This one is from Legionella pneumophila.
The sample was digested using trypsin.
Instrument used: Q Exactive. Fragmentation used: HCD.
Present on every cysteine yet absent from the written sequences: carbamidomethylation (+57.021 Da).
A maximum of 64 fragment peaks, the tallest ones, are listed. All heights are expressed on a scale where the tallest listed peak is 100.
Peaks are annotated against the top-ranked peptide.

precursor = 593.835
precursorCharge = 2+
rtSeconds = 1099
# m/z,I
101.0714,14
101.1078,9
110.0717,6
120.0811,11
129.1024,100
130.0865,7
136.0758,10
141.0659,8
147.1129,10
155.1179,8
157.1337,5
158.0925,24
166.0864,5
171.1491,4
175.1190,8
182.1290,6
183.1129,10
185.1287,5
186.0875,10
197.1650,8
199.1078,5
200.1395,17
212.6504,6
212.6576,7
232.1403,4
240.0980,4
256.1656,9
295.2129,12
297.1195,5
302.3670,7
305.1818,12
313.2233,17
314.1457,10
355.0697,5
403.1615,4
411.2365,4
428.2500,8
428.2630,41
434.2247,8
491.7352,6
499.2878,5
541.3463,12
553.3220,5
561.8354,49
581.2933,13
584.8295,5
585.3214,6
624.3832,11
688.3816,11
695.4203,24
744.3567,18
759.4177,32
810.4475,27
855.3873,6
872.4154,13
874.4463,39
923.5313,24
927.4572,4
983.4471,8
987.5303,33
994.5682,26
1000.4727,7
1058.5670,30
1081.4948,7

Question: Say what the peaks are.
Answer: a1 = 101.1078; y1-NH3 = 158.0925; y1 = 175.1190; b2-H2O = 182.1290; b2-NH3 = 183.1129; b2 = 200.1395; y2 = 232.1403; b3-H2O = 295.2129; b3 = 313.2233; y4-NH3 = 411.2365; b4 = 428.2500; y4 = 428.2630; b5 = 499.2878; y5 = 541.3463; prec-CH4SO 2+ = 561.8354; prec-H2O 2+ = 584.8295; prec-NH3 2+ = 585.3214; y6-CH4SO = 624.3832; y6 = 688.3816; y7-CH4SO = 695.4203; y8-CH4SO = 810.4475; y8 = 874.4463; y9-CH4SO = 923.5313; y9 = 987.5303; y10-CH4SO = 994.5682; y10 = 1058.5670

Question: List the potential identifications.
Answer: {"KAIDAM[Oxidation]IPVGR": "99%"}

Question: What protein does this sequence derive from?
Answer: ATP synthase subunit alpha 2 (atpA2, Q5ZR99), residues 155 to 165.

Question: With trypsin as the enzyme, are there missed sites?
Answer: Yes: after K1 (1 in all).

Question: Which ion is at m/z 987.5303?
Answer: Ion y9 is the peak at m/z 987.5303: the last 9 residues (IDAMIPVGR), charge 1+.

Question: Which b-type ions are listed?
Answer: b2, b3, b4 and b5.